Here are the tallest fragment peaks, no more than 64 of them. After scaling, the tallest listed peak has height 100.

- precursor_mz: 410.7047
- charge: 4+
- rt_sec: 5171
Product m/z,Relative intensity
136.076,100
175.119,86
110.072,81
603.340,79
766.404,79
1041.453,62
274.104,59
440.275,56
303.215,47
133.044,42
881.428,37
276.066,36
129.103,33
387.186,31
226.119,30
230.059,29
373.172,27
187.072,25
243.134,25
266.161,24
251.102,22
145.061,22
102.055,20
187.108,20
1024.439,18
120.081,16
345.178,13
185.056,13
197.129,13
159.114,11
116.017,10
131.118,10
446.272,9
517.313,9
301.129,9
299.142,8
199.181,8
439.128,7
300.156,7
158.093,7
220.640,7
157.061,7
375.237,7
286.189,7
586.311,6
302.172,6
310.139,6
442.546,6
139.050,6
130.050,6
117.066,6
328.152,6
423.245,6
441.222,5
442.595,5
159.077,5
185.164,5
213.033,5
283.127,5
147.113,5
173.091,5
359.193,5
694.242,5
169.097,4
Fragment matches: 102.055: imm(E), 110.072: imm(H), 117.066: int. SG-CO, 133.044: imm(C(cam)), 136.076: imm(Y), 145.061: int. SG, 158.093: y1-NH3, 159.077: int. GE-CO, 159.114: a2, 169.097: b2-H2O, 175.119: y1, 187.072: int. GE, 187.108: b2, 220.640: y3(2+), 226.119: b3-H2O, 243.134: int. EL, 266.161: int. HK, 274.104: int. SGE, 276.066: int. C[Carbamidomethyl]D, 286.189: y2-NH3, 300.156: int. GEL, 301.129: int. YH, 302.172: y4(2+), 303.215: y2, 345.178: a4, 373.172: b4, 387.186: int. SGEL, 423.245: y3-NH3, 439.128: int. C[Carbamidomethyl]DY, 440.275: y3, 441.222: y6(2+), 586.311: y4-NH3, 603.340: y4, 766.404: y5, 881.428: y6, 1024.439: y7-NH3, 1041.453: y7
Matches:
- VSGELLC[Carbamidomethyl]DYYHKR | 0.99
Modifications: carbamidomethylation on C7
Formula: C72H110N20O22S
Theoretical neutral mass: 1638.7824 Da
Explained intensity: 81%
Bond coverage: 9 of 12
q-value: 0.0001
Protein match: NAD-dependent epimerase/dehydratase domain-containing protein (HMPREF9195_00877, A0AA87NRU9)
Protein positions: 147-159
Neutral mass: 1638.790 Da
Stretches of unproven order: V1-S2, G3-E4

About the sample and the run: Sample conditions: organism: Treponema sp. T19; material: cell pellet. Proteins were proteolysed with trypsin. Spectra were acquired on Q Exactive.